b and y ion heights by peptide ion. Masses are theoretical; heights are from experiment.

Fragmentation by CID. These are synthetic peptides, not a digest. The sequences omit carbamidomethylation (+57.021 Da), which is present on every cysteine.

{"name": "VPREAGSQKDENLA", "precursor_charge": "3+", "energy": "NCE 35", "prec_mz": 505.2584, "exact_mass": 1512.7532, "masses": [177.118, 197.128, 203.139, 277.158, 305.669, 317.182, 345.177, 349.185, 353.230, 409.206, 413.214, 446.225, 452.722, 477.262, 481.233, 482.272, 516.751, 534.775, 553.309, 561.251, 581.273, 599.297, 610.331, 656.318, 659.323, 689.346, 697.363, 707.850, 712.860, 817.405, 825.421, 904.437, 953.516, 961.458, 1068.543], "heights": [1, 1, 2, 1, 1, 1, 1, 1, 1, 1, 4, 1, 3, 3, 2, 2, 1, 2, 1, 1, 1, 4, 1, 92, 1, 2, 1, 3, 100, 1, 1, 1, 1, 1, 1], "ion": ["b3++", "b2", "y2", "b5++", "b6++", "y3", "y6++", "b7++", "b3", "y7++", "b8++", "y4", "y8++", "b9++", "y9++", "b4", "y10++", "b10++", "b5", "y5", "y11++", "b11++", "b6", "b12++", "y12++", "y6", "b7", "y13++", "b13++", "y7", "b8", "y8", "b9", "y9", "b10"]}

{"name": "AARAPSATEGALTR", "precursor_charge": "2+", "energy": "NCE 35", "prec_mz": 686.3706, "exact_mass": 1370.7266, "masses": [276.167, 299.183, 313.174, 370.220, 374.203, 389.251, 428.220, 453.238, 456.730, 460.288, 467.272, 501.764, 517.309, 537.283, 554.305, 599.315, 615.333, 625.342, 646.352, 650.852, 726.389, 747.400, 818.437, 855.432, 905.469, 912.453, 983.490, 1002.521, 1073.559, 1096.575, 1197.622], "heights": [5, 32, 1, 11, 1, 3, 1, 2, 8, 3, 2, 8, 74, 6, 7, 5, 13, 7, 14, 10, 6, 12, 10, 56, 12, 7, 26, 100, 51, 19, 15], "ion": ["y2", "b3", "b7++", "b4", "y7++", "y3", "b9++", "y9++", "b10++", "y4", "b5", "y10++", "y5", "y11++", "b6", "b13++", "y12++", "b7", "y6", "y13++", "b8", "y7", "y8", "b9", "y9", "b10", "b11", "y10", "y11", "b12", "b13"]}

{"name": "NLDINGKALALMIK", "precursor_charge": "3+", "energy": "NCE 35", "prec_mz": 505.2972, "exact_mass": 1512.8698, "masses": [147.113, 196.122, 228.134, 252.664, 260.197, 288.183, 343.161, 344.725, 378.206, 380.243, 391.237, 444.291, 456.245, 472.802, 504.321, 529.823, 562.327, 570.288, 575.359, 586.365, 627.310, 627.847, 643.879, 688.443, 700.421, 755.405, 759.480, 826.442, 939.526, 944.596, 1010.563, 1058.639, 1123.647], "heights": [1, 1, 6, 1, 1, 1, 1, 1, 1, 1, 1, 1, 1, 1, 1, 3, 1, 1, 4, 8, 1, 1, 100, 1, 11, 1, 1, 1, 1, 1, 1, 1, 1], "ion": ["y1", "y3++", "b2", "y4++", "y2", "y5++", "b3", "y6++", "b7++", "y7++", "y3", "y8++", "b4", "y9++", "y4", "y10++", "b11++", "b5", "y5", "y11++", "b6", "b12++", "y12++", "y6", "y13++", "b7", "y7", "b8", "b9", "y9", "b10", "y10", "b11"]}

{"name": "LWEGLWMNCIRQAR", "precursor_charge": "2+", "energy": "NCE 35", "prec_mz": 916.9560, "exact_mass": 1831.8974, "masses": [300.171, 374.215, 429.213, 459.240, 486.235, 524.761, 530.316, 599.319, 617.800, 643.400, 674.342, 702.853, 730.352, 767.374, 785.398, 794.382, 803.430, 829.900, 860.414, 916.439, 917.473, 1030.481, 1048.514, 1190.512, 1234.593, 1303.596, 1347.677, 1404.699, 1459.697, 1533.741, 1587.756, 1658.793], "heights": [6, 7, 1, 1, 4, 2, 2, 5, 4, 2, 2, 100, 1, 12, 5, 1, 4, 1, 7, 1, 1, 1, 3, 2, 2, 1, 1, 1, 5, 1, 1, 9], "ion": ["b2", "y3", "b3", "y7++", "b4", "y8++", "y4", "b5", "y9++", "y5", "y10++", "y11++", "b11++", "y12++", "b6", "b12++", "y6", "b13++", "y13++", "b7", "y7", "b8", "y8", "b9", "y9", "b10", "y10", "y11", "b11", "y12", "b12", "b13"]}

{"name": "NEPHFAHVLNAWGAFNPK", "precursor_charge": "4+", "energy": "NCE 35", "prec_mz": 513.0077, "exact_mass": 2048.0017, "masses": [147.113, 239.606, 244.093, 244.166, 253.142, 278.461, 288.661, 311.484, 313.140, 317.171, 341.146, 348.659, 349.179, 358.208, 410.211, 417.188, 445.730, 451.907, 472.898, 475.586, 478.204, 502.751, 505.277, 523.264, 524.609, 559.293, 576.314, 580.286, 615.804, 625.273, 633.336, 634.973, 645.660, 677.357, 696.310, 708.844, 712.875, 737.355, 772.873, 786.410, 819.415, 833.369, 890.452, 903.429, 903.465, 932.437, 1004.495, 1045.521, 1159.564, 1230.601], "heights": [1, 1, 3, 3, 1, 1, 2, 1, 1, 6, 1, 1, 1, 1, 7, 1, 1, 1, 100, 1, 1, 1, 15, 1, 1, 1, 8, 4, 30, 1, 53, 4, 1, 1, 1, 16, 1, 22, 2, 1, 1, 1, 1, 1, 1, 1, 1, 1, 1, 1], "ion": ["y1", "b4++", "b2", "y2", "y4++", "b7+++", "y5++", "b8+++", "b5++", "y6++", "b3", "b6++", "b9+++", "y3", "y7++", "b7++", "y8++", "y12+++", "b12+++", "y13+++", "b4", "y9++", "y4", "b9++", "y14+++", "y10++", "y5", "b10++", "b11++", "b5", "y6", "b17+++", "y17+++", "y12++", "b6", "b12++", "y13++", "b13++", "b14++", "y14++", "y7", "b7", "y8", "b16++", "y16++", "b8", "y9", "b9", "b10", "b11"]}

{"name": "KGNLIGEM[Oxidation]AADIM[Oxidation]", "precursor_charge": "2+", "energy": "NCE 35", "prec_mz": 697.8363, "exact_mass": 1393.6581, "masses": [279.137, 292.182, 300.167, 394.164, 413.251, 430.221, 465.201, 501.258, 526.335, 536.238, 558.771, 583.356, 615.313, 683.274, 712.399, 812.316, 859.434, 869.338, 930.471, 982.422, 1001.508, 1095.506, 1116.535, 1209.549, 1229.620, 1266.570], "heights": [19, 6, 3, 22, 10, 3, 15, 8, 47, 12, 52, 14, 52, 29, 14, 5, 12, 41, 19, 11, 56, 5, 63, 2, 100, 2], "ion": ["y2", "b6++", "b3", "y3", "b4", "b8++", "y4", "b10++", "b5", "y5", "b11++", "b6", "b12++", "y6", "b7", "y7", "b8", "y8", "b9", "y9", "b10", "y10", "b11", "y11", "b12", "y12"]}

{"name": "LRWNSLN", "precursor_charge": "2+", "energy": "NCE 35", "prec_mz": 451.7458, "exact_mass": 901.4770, "masses": [133.061, 246.145, 270.192, 285.661, 329.177, 333.177, 385.719, 395.204, 456.272, 570.315, 633.299, 657.347, 770.431, 789.400], "heights": [16, 6, 16, 1, 1, 9, 47, 7, 1, 10, 20, 11, 100, 1], "ion": ["y1", "y2", "b2", "b4++", "b5++", "y3", "b6++", "y6++", "b3", "b4", "y5", "b5", "b6", "y6"]}

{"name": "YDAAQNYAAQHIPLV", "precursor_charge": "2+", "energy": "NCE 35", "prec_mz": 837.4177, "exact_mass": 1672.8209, "masses": [279.098, 328.223, 350.135, 389.235, 421.172, 441.307, 506.285, 549.230, 563.306, 578.366, 617.268, 627.336, 662.854, 663.273, 673.810, 698.373, 706.425, 722.336, 755.886, 777.462, 778.878, 826.337, 848.499, 897.374, 968.411, 1011.562, 1096.469, 1125.605, 1233.528, 1253.664, 1324.701, 1346.612, 1395.738, 1443.665, 1510.765, 1556.749], "heights": [4, 35, 6, 1, 4, 5, 1, 7, 1, 12, 6, 5, 13, 13, 7, 9, 10, 11, 2, 32, 53, 6, 16, 10, 6, 18, 9, 28, 10, 13, 5, 100, 1, 1, 1, 1], "ion": ["b2", "y3", "b3", "y7++", "b4", "y4", "y9++", "b5", "y10++", "y5", "b11++", "y11++", "y12++", "b6", "b12++", "y13++", "y6", "b13++", "y14++", "y7", "b14++", "b7", "y8", "b8", "b9", "y9", "b10", "y10", "b11", "y11", "y12", "b12", "y13", "b13", "y14", "b14"]}

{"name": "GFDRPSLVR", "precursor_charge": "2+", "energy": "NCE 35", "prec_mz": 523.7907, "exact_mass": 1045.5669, "masses": [175.119, 205.097, 274.187, 286.182, 287.143, 320.124, 364.232, 387.201, 387.271, 421.746, 436.735, 474.303, 476.225, 495.280, 571.356, 573.278, 660.310, 727.457, 773.394, 842.484, 872.462, 989.553], "heights": [15, 3, 2, 1, 1, 2, 100, 3, 3, 4, 3, 4, 16, 1, 51, 1, 2, 1, 14, 1, 37, 1], "ion": ["y1", "b2", "y2", "y5++", "b5++", "b3", "y6++", "b7++", "y3", "y7++", "b8++", "y4", "b4", "y8++", "y5", "b5", "b6", "y6", "b7", "y7", "b8", "y8"]}

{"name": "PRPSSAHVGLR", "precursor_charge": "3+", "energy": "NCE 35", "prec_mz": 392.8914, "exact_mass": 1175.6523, "masses": [173.116, 175.119, 176.111, 254.161, 263.143, 288.203, 291.180, 298.661, 326.698, 345.224, 351.214, 367.191, 370.214, 413.730, 416.725, 438.246, 444.293, 445.236, 462.257, 501.778, 525.278, 540.307, 581.352, 596.315, 652.389, 733.374, 739.421, 826.453, 889.464, 923.506], "heights": [1, 12, 1, 8, 2, 2, 42, 2, 5, 69, 4, 100, 3, 2, 24, 3, 79, 25, 19, 9, 7, 3, 8, 43, 1, 6, 1, 1, 1, 1], "ion": ["y3++", "y1", "b3++", "b2", "b5++", "y2", "y5++", "b6++", "y6++", "y3", "b3", "b7++", "y7++", "y8++", "b8++", "b4", "y4", "b9++", "y9++", "b10++", "b5", "y10++", "y5", "b6", "y6", "b7", "y7", "y8", "b9", "y9"]}

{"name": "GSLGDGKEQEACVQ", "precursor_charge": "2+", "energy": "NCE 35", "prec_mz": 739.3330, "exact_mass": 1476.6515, "masses": [246.145, 258.145, 315.166, 372.680, 406.175, 430.193, 477.213, 487.215, 501.230, 536.749, 582.253, 606.255, 610.764, 615.310, 616.764, 666.298, 667.306, 744.352, 863.356, 872.411, 991.451, 1001.453, 1048.473, 1072.491, 1163.500, 1220.521, 1232.521, 1331.590], "heights": [26, 2, 5, 1, 38, 11, 29, 3, 1, 7, 4, 17, 33, 13, 23, 100, 37, 6, 9, 23, 7, 57, 24, 80, 13, 10, 65, 89], "ion": ["y2", "b3", "b4", "b8++", "y3", "b5", "y4", "b6", "b10++", "b11++", "y10++", "y5", "y11++", "b7", "b12++", "b13++", "y12++", "b8", "y7", "b9", "y8", "b10", "y9", "b11", "y10", "y11", "b12", "b13"]}

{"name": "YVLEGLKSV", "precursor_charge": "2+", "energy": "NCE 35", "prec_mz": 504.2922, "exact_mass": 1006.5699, "masses": [205.118, 223.652, 252.163, 263.139, 333.213, 373.226, 376.223, 402.237, 422.761, 445.753, 446.297, 503.319, 505.266, 562.287, 632.361, 675.371, 745.445, 803.466, 844.514, 890.498], "heights": [12, 1, 1, 50, 16, 12, 12, 1, 1, 4, 6, 1, 1, 3, 31, 18, 100, 19, 3, 11], "ion": ["y2", "y4++", "y5++", "b2", "y3", "y7++", "b3", "b7++", "y8++", "b8++", "y4", "y5", "b4", "b5", "y6", "b6", "y7", "b7", "y8", "b8"]}

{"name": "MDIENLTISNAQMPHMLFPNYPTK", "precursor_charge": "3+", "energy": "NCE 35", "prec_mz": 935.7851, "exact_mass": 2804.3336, "masses": [345.213, 360.159, 360.190, 489.201, 490.266, 508.277, 603.244, 622.320, 624.316, 672.842, 716.328, 719.372, 738.362, 802.392, 817.376, 837.910, 848.395, 866.441, 894.932, 938.448, 970.457, 979.525, 994.990, 1017.492, 1043.992, 1045.514, 1092.518, 1102.056, 1110.565, 1131.535, 1159.077, 1202.572, 1223.598, 1247.624, 1280.140, 1330.121, 1330.631, 1337.654, 1344.677, 1461.671, 1475.717, 1558.724, 1603.776, 1875.888], "heights": [2, 1, 1, 4, 1, 1, 5, 1, 9, 19, 13, 11, 19, 9, 5, 15, 6, 6, 31, 1, 1, 4, 45, 2, 3, 100, 3, 24, 4, 2, 16, 3, 20, 1, 4, 1, 5, 3, 12, 4, 2, 1, 1, 1], "ion": ["y3", "b3", "y6++", "b4", "y8++", "y4", "b5", "y5", "y10++", "y11++", "b6", "y6", "y12++", "y13++", "b7", "y14++", "b15++", "y7", "y15++", "y16++", "b17++", "y8", "y17++", "b9", "b18++", "y18++", "b19++", "y19++", "y9", "b10", "y20++", "b11", "y21++", "y10", "y22++", "b23++", "b12", "y23++", "y11", "b13", "y12", "b14", "y13", "y16"]}

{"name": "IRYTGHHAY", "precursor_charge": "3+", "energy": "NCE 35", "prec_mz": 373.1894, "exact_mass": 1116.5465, "masses": [182.081, 217.132, 253.118, 264.122, 267.655, 270.192, 292.632, 296.166, 343.156, 364.696, 390.177, 424.688, 433.225, 433.256, 468.744, 502.738, 527.236, 534.303, 584.258, 591.325, 685.305, 728.384, 848.369], "heights": [28, 1, 22, 8, 2, 2, 5, 3, 3, 6, 7, 6, 65, 65, 100, 9, 8, 2, 6, 3, 1, 11, 1], "ion": ["y1", "b3++", "y2", "y4++", "b4++", "b2", "y5++", "b5++", "y6++", "b6++", "y3", "y7++", "b7++", "b3", "b8++", "y8++", "y4", "b4", "y5", "b5", "y6", "b6", "y7"]}